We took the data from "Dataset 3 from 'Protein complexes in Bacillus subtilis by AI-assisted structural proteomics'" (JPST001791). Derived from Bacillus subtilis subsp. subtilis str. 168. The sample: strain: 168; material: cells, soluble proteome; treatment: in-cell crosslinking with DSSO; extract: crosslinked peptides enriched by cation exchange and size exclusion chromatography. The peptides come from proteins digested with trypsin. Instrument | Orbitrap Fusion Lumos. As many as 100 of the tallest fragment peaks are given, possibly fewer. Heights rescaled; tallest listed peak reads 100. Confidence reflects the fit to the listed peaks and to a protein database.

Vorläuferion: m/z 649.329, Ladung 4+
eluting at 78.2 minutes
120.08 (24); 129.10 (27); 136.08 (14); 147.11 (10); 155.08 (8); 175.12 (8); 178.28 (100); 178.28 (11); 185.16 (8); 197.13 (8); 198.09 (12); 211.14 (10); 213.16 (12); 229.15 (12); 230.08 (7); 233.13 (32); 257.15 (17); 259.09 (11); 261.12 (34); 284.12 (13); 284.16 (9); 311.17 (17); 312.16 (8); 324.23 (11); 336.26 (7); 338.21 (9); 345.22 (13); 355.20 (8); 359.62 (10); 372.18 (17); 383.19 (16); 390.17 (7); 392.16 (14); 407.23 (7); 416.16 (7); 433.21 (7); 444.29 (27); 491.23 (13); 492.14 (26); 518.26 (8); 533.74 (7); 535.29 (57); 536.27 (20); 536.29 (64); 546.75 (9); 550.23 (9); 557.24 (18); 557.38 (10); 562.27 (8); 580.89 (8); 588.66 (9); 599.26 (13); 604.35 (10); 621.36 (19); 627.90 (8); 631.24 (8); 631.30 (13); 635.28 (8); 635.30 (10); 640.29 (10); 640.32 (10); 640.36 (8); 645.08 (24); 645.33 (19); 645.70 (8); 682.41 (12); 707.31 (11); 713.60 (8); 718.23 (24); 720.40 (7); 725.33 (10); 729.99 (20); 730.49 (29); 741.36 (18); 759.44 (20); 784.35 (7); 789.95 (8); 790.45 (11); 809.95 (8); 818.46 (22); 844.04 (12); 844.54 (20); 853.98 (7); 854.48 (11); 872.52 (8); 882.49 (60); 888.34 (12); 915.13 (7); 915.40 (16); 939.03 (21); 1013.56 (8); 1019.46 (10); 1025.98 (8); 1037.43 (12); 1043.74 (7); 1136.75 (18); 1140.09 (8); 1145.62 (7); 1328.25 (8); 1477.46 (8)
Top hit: NDDM(+15.99)PEIGAGNTLQHLLSDIVVAR
Match confidence: 99%
PTMs: oxidation on M4
Formula: C109H180N32O39S
Calculated mass: 2593.2806 Da
Share of listed intensity explained: 25%
Cleavages seen: 14 of 23
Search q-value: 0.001
Source protein: Inosose dehydratase (iolE, P42416)
Organism: Bacillus subtilis
Measured neutral mass: 2593.287 Da
Order taken from the database: N1-D2, D3-M4, P5-E6, N11-T12, L13-L16, S18-D19, V22-A23
Explained peaks: y1 175.12 | y3 345.22 | y4 444.29 | y5 557.38 | y7 759.44 | y8 872.52 | y12++ 682.41 | y14++ 789.95 | y15++ 818.46 | y16++ 853.98 | y17++ 882.49 | y17+++ 588.66 | y18++ 939.03 | b2 230.08 | b4 492.14 | b6 718.23 | b8 888.34 | b19++ 1019.46 | y15-NH3++ 809.95 | precursor-NH3++++ 645.08 | precursor-NH3++++ M+1 645.33 | y14++ M+1 790.45 | y16++ M+1 854.48